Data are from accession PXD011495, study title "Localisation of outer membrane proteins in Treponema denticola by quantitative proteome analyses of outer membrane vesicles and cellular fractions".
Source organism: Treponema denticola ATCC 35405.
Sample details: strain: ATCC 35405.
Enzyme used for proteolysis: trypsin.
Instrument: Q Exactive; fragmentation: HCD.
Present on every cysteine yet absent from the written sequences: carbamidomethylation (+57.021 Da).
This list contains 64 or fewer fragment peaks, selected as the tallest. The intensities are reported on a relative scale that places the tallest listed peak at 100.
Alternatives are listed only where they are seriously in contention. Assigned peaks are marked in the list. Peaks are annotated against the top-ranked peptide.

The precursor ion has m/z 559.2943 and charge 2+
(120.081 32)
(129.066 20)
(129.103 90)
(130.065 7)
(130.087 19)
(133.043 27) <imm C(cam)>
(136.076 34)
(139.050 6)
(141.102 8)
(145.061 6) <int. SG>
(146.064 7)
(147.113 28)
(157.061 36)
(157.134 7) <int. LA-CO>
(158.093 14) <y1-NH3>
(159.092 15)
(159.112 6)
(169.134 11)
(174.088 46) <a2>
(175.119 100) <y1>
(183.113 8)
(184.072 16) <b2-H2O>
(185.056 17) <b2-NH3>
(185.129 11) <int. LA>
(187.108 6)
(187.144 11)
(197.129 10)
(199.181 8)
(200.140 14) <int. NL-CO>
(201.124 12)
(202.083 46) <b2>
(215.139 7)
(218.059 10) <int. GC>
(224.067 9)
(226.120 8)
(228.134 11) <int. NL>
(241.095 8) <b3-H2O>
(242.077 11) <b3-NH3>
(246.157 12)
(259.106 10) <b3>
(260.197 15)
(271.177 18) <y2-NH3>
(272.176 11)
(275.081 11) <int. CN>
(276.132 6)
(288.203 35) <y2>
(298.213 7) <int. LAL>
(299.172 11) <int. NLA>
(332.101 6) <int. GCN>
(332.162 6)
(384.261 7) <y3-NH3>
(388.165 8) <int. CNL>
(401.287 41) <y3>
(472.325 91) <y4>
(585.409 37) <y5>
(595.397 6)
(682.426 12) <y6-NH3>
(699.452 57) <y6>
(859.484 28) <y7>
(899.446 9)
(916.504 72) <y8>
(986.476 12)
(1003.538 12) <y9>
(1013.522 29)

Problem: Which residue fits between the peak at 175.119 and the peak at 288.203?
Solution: A gap of 113.084 fits leucine or isoleucine (L/I), residue mass 113.084.

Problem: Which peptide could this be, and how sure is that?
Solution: NSGCNLALIR [almost certain, 99%]

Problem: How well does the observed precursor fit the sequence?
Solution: +2.7 ppm, based on a calculated m/z of 559.2928.

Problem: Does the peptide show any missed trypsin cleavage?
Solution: None were missed.

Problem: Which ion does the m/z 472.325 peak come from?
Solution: You are looking at y4 at m/z 472.325, which corresponds to the last 4 residues (ALIR), charge 1+.

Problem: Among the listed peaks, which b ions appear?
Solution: b2 and b3.